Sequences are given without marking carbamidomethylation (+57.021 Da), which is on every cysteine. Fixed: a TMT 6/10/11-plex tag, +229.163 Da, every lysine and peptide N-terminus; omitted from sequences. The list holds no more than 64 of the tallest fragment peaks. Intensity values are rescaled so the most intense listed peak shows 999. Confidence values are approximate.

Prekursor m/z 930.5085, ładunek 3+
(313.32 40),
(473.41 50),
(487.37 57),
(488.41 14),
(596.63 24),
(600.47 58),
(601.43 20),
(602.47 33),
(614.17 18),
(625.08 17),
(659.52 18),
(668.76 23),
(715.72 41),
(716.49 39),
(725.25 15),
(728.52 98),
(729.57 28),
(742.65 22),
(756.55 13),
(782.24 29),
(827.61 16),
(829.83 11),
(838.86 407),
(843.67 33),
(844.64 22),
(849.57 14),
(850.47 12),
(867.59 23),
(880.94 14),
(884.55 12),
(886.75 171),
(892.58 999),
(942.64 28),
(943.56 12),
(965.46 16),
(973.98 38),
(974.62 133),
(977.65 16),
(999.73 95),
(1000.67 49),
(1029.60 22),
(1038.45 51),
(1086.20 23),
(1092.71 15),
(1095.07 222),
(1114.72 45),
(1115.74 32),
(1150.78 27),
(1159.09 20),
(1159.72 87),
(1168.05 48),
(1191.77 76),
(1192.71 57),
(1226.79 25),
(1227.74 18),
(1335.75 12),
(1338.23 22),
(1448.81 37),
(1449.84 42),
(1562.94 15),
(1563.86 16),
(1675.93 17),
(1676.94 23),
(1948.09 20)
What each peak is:
- 473.41: y(2)+
- 602.47: y(3)+
- 782.24: b(13)++
- 838.86: b(14)++
- 843.67: y(5)+
- 844.64: y(5)+ isotope
- 849.57: b(6)+
- 892.58: b(21)+++
- 942.64: y(6)+
- 943.56: y(6)+ isotope
- 973.98: b(17)++
- 977.65: b(7)+
- 1095.07: b(19)++
- 1114.72: y(8)+
- 1115.74: y(8)+ isotope
- 1159.09: b(20)++
- 1191.77: b(9)+
- 1192.71: b(9)+ isotope
- 1335.75: b(11)+
- 1448.81: b(12)+
- 1562.94: b(13)+
- 1563.86: b(13)+ isotope
- 1675.93: b(14)+
Leading candidate: GLQGTYQDVGSLNIGDVQLEKP (0.90)
Chemical formula: C117[13C]8H203N29[15N]2O40
Calculated monoisotopic mass: 2788.5013 Da
Precursor error: +0.9 ppm
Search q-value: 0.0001
Precursor neutral mass: 2788.504 Da

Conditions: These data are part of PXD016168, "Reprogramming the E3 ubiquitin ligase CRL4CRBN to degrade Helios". The sample was prepared from Homo sapiens. The sample: run type: fraction series; strain: Jurkat; material: cells; health: T-cell acute lymphoblastic leukemia cell line; time: 4 hours; tmt channels: vehicle (DMSO) x3, ALV1 1 µM, ALV2 1 µM; fraction: 12. Enzymatic digestion was performed using trypsin. Acquisition: CID on Orbitrap Fusion Lumos. Fragment m/z values are accurate only to about 0.5.